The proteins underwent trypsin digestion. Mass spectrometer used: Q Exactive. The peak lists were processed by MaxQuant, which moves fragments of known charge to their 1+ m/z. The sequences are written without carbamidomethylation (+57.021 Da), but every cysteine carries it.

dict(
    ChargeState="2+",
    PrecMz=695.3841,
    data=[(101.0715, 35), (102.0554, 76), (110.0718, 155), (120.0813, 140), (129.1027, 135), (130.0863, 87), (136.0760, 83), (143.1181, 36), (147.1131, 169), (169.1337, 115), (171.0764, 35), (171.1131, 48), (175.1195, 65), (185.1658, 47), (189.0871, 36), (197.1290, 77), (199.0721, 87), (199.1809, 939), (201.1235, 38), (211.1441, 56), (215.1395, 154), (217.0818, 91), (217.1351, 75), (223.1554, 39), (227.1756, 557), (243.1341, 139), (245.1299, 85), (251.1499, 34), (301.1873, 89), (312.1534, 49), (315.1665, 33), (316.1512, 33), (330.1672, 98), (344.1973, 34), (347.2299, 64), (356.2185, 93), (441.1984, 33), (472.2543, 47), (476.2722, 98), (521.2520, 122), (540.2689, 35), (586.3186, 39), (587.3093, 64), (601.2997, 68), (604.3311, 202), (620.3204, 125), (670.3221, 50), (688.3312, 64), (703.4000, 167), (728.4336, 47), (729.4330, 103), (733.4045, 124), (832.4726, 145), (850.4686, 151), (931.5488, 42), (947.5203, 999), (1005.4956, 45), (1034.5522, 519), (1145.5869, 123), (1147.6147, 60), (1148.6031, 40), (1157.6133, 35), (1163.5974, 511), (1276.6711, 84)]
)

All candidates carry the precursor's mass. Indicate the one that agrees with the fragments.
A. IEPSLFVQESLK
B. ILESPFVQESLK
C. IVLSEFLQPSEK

Option B, ILESPFVQESLK.

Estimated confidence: 0.99
Assignments: y8 at 947.52, a2 at 199.18, b2 at 227.18, y9 at 1034.55, y10 at 1163.60, y5 at 604.33, y1 at 147.11, y6 at 703.40, LE-CO internal at 215.14, y7 at 850.47, immonium F at 120.08, LE internal at 243.13, y1-H2O at 129.10, y10-H2O at 1145.59, LES internal at 330.17, y4 at 476.27, b3 at 356.22, ES internal at 217.08, ES-H2O internal at 199.07, y1-NH3 at 130.09, PF internal at 245.13, y11 at 1276.67, immonium E at 102.06, PF-CO internal at 217.14, PFVQE internal at 601.30, PFVQES internal at 688.33, y3 at 347.23, y5-NH3 at 587.31, LES-H2O internal at 312.15, PFVQ internal at 472.25, y5-H2O at 586.32, SL internal at 201.12, ES-CO internal at 189.09, immonium Q at 101.07, PFV internal at 344.20